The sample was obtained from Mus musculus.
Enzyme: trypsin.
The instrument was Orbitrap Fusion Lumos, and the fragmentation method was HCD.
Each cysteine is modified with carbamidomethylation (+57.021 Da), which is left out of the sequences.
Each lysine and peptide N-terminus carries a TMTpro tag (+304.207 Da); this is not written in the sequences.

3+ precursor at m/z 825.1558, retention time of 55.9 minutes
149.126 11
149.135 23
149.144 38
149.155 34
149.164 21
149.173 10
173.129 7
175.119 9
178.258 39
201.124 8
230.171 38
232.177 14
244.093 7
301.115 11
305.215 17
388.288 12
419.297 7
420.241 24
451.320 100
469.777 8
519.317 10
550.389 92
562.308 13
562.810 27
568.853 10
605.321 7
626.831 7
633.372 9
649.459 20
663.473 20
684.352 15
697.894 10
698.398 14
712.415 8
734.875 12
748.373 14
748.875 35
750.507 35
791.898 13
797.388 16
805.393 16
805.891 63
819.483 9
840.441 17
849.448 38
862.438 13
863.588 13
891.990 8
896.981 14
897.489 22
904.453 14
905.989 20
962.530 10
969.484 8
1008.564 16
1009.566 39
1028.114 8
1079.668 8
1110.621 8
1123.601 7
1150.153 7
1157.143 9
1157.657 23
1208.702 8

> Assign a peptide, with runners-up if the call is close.
  DGQKVEESESLIVK	0.90

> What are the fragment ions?
451.320: y1+; 550.389: y2+; 849.448: b10++; 420.241: b1+; 897.489: b11-H2O++ 13C; 663.473: y3+; 905.989: b11++; 840.441: b10-H2O++; 305.215: whole tag; 896.981: b11-H2O++; 698.398: b7++ 13C; 863.588: y5+; 568.853: b5++; 697.894: b7++; 519.317: b4++; 962.530: b12++; 819.483: p-NH3+++; 633.372: b6++; 1208.702: y8+; 1079.668: y7+; 605.321: b3+

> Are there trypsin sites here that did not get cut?
The count is 1, after K4.